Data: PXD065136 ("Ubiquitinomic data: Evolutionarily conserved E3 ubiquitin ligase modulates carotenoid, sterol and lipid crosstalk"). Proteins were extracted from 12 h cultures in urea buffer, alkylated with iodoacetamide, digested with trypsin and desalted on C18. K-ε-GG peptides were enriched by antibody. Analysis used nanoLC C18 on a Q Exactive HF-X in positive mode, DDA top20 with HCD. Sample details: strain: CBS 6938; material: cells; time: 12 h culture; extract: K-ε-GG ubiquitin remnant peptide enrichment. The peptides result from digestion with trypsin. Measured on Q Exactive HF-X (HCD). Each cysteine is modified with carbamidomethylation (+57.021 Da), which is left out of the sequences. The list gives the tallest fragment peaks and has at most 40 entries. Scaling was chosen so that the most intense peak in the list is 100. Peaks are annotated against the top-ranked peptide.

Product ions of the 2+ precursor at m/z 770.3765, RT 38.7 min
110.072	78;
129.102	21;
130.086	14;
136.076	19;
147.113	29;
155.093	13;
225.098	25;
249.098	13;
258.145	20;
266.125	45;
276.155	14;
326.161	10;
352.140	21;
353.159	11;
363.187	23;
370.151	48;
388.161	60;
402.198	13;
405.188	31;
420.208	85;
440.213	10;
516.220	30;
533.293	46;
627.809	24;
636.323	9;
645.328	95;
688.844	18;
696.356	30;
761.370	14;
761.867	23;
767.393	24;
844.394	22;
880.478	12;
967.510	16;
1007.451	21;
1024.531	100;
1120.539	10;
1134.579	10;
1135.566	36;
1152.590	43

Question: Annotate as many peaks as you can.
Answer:
y1 147.113
y2 276.155
y3 363.187
y4 420.208
y5 533.293
y6 696.356
y7 767.393
y8 880.478
y9 967.510
y10 1024.531
y11 1152.590
y12^2 645.328
y13^2 688.844
b3 388.161
b4 516.220
b8 844.394
b9 1007.451
b10 1120.539
y1-18 129.102
y1-17 130.086
y2-18 258.145
y4-18 402.198
y11-18 1134.579
y11-17 1135.566
y12-18^2 636.323
b3-18 370.151
p-18^2 761.370
p-17^2 761.867
SH internal 225.098
HQ internal 266.125
SHQ internal 353.159
Imm-H 110.072
Imm-Y 136.076

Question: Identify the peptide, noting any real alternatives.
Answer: YSHQGSLAYIGSEK (99%)

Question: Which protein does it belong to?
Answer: NADH:ubiquinone reductase (non-electrogenic) (A0A0F7SUR1), residues 465 to 478.

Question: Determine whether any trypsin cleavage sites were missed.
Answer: It has none.

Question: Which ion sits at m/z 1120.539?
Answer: It is b10 at m/z 1120.539: the first 10 residues (YSHQGSLAYI), charge 1+.

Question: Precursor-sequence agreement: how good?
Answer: Calc. m/z 770.3755, error +1.2 ppm.